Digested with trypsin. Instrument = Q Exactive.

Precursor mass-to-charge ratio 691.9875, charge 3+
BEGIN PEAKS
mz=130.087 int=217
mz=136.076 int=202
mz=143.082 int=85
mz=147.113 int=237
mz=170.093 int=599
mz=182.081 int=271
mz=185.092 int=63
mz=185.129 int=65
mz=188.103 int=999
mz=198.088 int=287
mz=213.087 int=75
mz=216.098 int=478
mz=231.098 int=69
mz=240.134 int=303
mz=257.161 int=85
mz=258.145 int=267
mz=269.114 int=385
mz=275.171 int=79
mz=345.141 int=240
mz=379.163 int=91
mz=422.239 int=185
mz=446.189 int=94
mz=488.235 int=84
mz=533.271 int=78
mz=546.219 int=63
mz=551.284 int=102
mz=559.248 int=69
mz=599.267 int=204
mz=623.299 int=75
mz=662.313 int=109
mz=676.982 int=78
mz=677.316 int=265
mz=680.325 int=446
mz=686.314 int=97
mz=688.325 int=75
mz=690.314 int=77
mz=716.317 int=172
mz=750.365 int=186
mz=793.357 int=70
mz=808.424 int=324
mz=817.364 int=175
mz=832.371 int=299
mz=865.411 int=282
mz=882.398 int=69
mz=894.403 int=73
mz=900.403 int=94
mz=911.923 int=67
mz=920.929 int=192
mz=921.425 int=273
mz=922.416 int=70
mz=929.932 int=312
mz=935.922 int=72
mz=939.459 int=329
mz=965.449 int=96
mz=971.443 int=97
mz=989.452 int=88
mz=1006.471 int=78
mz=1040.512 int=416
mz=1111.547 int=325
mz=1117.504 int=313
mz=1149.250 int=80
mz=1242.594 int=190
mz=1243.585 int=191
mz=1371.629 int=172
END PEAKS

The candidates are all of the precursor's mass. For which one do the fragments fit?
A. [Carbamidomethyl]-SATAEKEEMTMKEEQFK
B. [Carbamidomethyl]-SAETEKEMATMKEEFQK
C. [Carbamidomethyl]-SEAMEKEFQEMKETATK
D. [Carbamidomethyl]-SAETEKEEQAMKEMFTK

B fits best.

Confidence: 0.90
Fragment annotation:
188.103 → a_2
216.098 → b_2
680.325 → y_5
1040.512 → y_8
939.459 → y_7
1111.547 → y_9
808.424 → y_6
929.932 → y_15++
832.371 → b_7
198.088 → b_2-H2O
865.411 → y_14++
921.425 → y_15-NH3++
258.145 → y_2-NH3
677.316 → y_11-H2O++
345.141 → b_3
147.113 → y_1
130.087 → y_1-NH3
920.929 → y_15-H2O++
1242.594 → y_10
750.365 → y_12++
422.239 → y_3
1371.629 → y_11
662.313 → y_5-H2O
551.284 → y_4
686.314 → y_11++
965.449 → y_16++
900.403 → b_15++
446.189 → b_4
257.161 → y_2-H2O
488.235 → int ETEK
275.171 → y_2
533.271 → y_4-H2O
213.087 → int ET-H2O
559.248 → b_10-H2O++
231.098 → int ET